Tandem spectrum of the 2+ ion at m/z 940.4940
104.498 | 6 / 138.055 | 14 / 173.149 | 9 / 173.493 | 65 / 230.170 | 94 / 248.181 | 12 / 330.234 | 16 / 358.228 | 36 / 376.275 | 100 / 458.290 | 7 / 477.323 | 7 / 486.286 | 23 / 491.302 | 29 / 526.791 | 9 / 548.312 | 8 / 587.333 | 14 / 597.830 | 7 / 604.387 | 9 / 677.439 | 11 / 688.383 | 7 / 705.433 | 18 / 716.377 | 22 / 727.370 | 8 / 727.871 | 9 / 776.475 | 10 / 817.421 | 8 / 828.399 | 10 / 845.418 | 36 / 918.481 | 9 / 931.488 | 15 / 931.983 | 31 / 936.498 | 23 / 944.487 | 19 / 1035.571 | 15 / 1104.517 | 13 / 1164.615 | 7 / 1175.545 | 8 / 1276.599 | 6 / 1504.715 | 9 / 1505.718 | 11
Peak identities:
376.275 → y1 +K[+229.1629]
491.302 → y2 +D
604.387 → y3 +I
705.433 → y4 +T
776.475 → y5 +A
936.498 → y6 +C[+57.0215]
1035.571 → y7 +V
1164.615 → y8 +E
358.228 → b1 +[+229.1629]-Q
486.286 → b2 +Q
587.333 → b3 +T
716.377 → b4 +E
845.418 → b5 +E
944.487 → b6 +V
1104.517 → b7 +C[+57.0215]
1175.545 → b8 +A
1276.599 → b9 +T
1504.715 → b11 +ID
828.399 → b5-NH3
330.234 → a1
458.290 → a2
688.383 → a4
817.421 → a5
931.488 → p-H2O^2
931.983 → p-NH3^2
230.170 → whole tag
1505.718 → b11+i
Peptide matches:
#1 [+229.1629]-QQTEEVC[+57.0215]ATIDK[+229.1629], very strong
Theoretical neutral mass: 1878.9763 Da
Precursor error: -1.5 ppm
Share of listed intensity explained: 77%
Bonds covered: 11 of 11
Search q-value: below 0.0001
Neutral mass: 1878.973 Da

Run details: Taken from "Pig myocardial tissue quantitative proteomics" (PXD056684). Sampled organism(s): Sus scrofa domesticus. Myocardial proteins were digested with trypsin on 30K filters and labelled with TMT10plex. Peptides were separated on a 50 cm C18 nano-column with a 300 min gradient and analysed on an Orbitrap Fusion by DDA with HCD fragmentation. Conditions of this sample: strain: Large White; material: myocardial tissue. Protease used: trypsin. MS2 spectra: HCD, acquired on Orbitrap Fusion.